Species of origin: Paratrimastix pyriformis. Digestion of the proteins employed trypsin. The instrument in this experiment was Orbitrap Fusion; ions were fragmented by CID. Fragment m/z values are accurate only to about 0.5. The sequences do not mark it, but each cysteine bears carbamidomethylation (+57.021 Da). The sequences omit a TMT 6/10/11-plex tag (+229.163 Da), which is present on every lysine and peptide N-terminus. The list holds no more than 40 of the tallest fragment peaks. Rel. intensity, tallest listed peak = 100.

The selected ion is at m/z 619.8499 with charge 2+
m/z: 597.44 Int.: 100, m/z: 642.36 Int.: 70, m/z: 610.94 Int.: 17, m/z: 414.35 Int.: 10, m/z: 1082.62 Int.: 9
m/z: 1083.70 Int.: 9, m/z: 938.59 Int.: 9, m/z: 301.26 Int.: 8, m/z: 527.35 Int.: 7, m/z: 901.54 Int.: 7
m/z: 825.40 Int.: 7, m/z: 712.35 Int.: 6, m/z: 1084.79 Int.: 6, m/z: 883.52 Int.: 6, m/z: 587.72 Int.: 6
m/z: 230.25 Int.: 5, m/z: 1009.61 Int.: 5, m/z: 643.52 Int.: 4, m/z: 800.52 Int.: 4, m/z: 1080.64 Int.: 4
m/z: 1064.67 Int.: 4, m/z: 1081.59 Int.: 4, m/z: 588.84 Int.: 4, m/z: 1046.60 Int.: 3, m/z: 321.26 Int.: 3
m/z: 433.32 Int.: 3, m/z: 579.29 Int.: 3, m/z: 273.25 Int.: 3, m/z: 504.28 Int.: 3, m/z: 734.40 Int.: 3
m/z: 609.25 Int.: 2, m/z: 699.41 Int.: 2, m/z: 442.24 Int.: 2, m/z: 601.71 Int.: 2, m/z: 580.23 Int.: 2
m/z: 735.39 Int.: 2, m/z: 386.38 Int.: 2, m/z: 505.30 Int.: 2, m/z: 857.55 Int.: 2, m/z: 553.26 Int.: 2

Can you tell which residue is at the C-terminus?
Arginine (R).

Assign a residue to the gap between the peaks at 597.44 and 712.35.
Here the gap is 114.91, a match for aspartate (D) with its residue mass of 115.03.

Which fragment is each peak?
ion	m/z
a1	273.25
b1	301.26
y2-NH3	321.26
a2	386.38
b2	414.35
b3	527.35
y5-H2O	579.29
y5	597.44
precursor-H2O++	610.94
b4	642.36
b4 isotope	643.52
b5	699.41
y6	712.35
b6	800.52
y7	825.40
b7-H2O	883.52
b7	901.54
y8	938.59
b8-H2O	1046.60
b8	1064.67

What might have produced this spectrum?
ALIDGTTYR
Reliability: very strong, 99%

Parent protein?
DENN (AEX-3) domain (PAPYR_1368, A0ABQ8UUY3), residues 984 to 992.

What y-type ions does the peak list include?
y5, y6, y7 and y8.

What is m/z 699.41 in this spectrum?
m/z 699.41 corresponds to b5, i.e. the first 5 residues (ALIDG), charge 1+.

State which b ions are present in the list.
b1, b2, b3, b4, b5, b6, b7 and b8.